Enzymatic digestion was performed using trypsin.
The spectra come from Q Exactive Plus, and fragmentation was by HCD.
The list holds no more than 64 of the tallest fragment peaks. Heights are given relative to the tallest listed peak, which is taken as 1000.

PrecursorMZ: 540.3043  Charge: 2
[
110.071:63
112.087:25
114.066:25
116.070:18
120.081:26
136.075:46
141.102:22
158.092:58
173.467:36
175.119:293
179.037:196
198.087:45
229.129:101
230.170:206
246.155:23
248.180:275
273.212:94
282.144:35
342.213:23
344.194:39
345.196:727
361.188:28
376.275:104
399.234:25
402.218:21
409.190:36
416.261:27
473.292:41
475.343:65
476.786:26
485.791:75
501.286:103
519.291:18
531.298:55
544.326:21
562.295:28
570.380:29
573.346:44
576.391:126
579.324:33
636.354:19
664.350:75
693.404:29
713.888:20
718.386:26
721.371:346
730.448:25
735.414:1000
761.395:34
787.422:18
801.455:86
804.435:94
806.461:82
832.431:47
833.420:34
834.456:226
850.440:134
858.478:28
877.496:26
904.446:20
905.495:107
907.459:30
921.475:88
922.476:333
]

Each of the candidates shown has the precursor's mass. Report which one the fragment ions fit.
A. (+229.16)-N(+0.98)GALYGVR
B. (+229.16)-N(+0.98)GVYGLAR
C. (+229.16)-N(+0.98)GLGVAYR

(+229.16)-N(+0.98)GVYGLAR, option B. The counts of b and y ions that match are 5 for A, 12 for B and 5 for C.

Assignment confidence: 99%
Peaks accounted for: {"735.414": "y7", "345.196": "b1", "721.371": "b5", "175.119": "y1", "834.456": "b6", "230.170": "intact tag", "905.495": "b7", "501.286": "b3", "229.129": "y2-17", "806.461": "a6", "664.350": "b4", "158.092": "y1-17", "531.298": "precursor-18^2", "136.075": "imm. Y", "473.292": "a3", "579.324": "y5", "562.295": "y5-17", "416.261": "y4", "877.496": "a7", "718.386": "y7-17", "112.087": "imm. R-17", "399.234": "y4-17", "342.213": "y3-17", "246.155": "y2", "402.218": "b2", "636.354": "a4"}